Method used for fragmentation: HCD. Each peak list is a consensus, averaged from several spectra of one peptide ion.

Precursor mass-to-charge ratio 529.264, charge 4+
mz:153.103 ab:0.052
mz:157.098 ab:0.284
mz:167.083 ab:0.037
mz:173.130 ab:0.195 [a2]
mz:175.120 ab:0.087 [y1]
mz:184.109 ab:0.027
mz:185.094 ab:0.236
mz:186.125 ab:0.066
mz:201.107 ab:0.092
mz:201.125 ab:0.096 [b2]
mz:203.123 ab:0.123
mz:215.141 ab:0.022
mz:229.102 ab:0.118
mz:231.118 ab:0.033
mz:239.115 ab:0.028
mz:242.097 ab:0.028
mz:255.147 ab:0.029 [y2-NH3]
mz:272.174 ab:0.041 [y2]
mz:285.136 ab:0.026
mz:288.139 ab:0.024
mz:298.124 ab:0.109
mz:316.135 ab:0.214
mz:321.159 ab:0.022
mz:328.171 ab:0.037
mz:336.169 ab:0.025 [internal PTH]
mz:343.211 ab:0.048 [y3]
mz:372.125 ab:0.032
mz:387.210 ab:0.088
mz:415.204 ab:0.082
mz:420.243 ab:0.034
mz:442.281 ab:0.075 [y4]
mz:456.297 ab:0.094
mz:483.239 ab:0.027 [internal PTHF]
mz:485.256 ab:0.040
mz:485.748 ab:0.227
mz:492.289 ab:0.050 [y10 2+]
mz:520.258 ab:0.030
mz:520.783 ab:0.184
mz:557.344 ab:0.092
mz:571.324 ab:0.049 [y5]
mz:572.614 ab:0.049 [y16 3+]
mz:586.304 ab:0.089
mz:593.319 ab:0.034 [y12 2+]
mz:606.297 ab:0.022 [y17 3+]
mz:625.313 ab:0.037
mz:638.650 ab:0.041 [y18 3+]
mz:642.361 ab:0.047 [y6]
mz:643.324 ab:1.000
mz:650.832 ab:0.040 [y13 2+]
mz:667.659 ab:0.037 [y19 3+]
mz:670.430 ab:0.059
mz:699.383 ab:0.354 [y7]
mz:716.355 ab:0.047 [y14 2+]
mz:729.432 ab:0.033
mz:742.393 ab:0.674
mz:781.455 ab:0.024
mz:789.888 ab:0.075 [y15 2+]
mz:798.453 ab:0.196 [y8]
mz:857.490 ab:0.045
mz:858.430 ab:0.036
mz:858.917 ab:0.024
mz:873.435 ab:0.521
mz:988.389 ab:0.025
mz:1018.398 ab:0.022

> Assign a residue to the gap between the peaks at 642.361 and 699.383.
Taking the difference yields 57.022, in agreement with glycine (G), residue mass 57.021.

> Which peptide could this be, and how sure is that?
ISPTHFMDSDGKVGAEVAPR (confidence 0.99)